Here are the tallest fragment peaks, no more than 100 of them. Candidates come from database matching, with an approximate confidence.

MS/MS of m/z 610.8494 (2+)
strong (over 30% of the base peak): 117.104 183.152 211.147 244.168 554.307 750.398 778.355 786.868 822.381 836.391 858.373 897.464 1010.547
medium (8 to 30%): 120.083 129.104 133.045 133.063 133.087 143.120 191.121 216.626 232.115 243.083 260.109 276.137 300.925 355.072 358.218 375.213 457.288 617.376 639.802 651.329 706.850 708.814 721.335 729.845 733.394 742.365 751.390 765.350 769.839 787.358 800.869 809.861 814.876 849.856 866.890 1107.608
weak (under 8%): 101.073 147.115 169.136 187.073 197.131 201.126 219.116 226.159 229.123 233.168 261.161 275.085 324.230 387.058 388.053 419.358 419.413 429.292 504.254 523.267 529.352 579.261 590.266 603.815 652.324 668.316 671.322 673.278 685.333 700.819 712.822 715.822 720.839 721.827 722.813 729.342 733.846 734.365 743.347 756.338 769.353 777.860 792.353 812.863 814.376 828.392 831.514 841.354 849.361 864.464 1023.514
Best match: IPLFVFEMPK, probability 99%
Mods: none
Chemical formula: C61H93N11O13S
Monoisotopic mass: 1219.6675 Da
Explained intensity: 35%
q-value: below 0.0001
From protein: Nudix hydrolase domain-containing protein (CKN69_05270, A0A4R9CIV7)
Location: 81-90
Taxon: Carnobacterium divergens
Precursor neutral mass: 1219.684 Da
Order not fixed by the main ion series: none
Assigned peaks: immonium F = 120.083, y1-H2O = 129.104, y1 = 147.115, a2 = 183.152, b2 = 211.147, y2-H2O = 226.159, y2 = 244.168, b3 = 324.230, int. PLF = 358.218, y3 = 375.213, int. PLFV = 457.288, y4 = 504.254, y9^2 = 554.307, y5 = 651.329, y6 = 750.398, y7 = 897.464, y8 = 1010.547, y9 = 1107.608

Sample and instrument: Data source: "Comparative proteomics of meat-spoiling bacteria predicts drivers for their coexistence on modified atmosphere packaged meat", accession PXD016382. Conditions of this sample: material: bacterial cells; medium: meat simulation medium; time: exponential growth phase. The peptides come from proteins digested with trypsin. Mass spectrometer Q Exactive HF-X, fragmentation HCD.